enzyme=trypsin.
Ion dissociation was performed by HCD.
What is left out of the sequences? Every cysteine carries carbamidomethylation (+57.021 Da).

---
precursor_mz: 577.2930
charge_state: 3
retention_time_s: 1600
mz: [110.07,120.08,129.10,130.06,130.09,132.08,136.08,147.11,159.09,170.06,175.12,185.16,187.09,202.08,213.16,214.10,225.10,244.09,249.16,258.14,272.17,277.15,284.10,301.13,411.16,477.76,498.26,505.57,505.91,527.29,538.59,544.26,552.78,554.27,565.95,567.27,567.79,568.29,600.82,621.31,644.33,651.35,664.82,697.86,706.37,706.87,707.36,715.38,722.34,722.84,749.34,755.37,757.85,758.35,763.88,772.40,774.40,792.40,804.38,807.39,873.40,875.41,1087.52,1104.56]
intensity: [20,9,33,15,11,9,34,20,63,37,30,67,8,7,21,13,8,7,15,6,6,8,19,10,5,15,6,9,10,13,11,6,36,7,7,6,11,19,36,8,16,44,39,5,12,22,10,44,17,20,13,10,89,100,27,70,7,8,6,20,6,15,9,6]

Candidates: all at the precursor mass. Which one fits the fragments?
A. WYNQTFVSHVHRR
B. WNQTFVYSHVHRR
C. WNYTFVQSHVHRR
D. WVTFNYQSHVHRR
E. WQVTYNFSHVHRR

B: WNQTFVYSHVHRR. Matches among the b and y ions: 2 for A, 8 for B, 4 for C, 2 for D and 2 for E.

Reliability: 99%
Peak assignments: 758.35 -> b6-H2O, 772.40 -> y12²⁺, 159.09 -> W immonium, 651.35 -> y10²⁺, 715.38 -> y11²⁺, 600.82 -> y9²⁺, 136.08 -> Y immonium, 175.12 -> y1, 763.88 -> y12-NH3²⁺, 706.87 -> y11-NH3²⁺, 110.07 -> H immonium, 284.10 -> b2-NH3, 477.76 -> y7²⁺, 527.29 -> y8²⁺, 706.37 -> y11-H2O²⁺, 301.13 -> b2, 120.08 -> F immonium, 225.10 -> int SH, 774.40 -> y6-NH3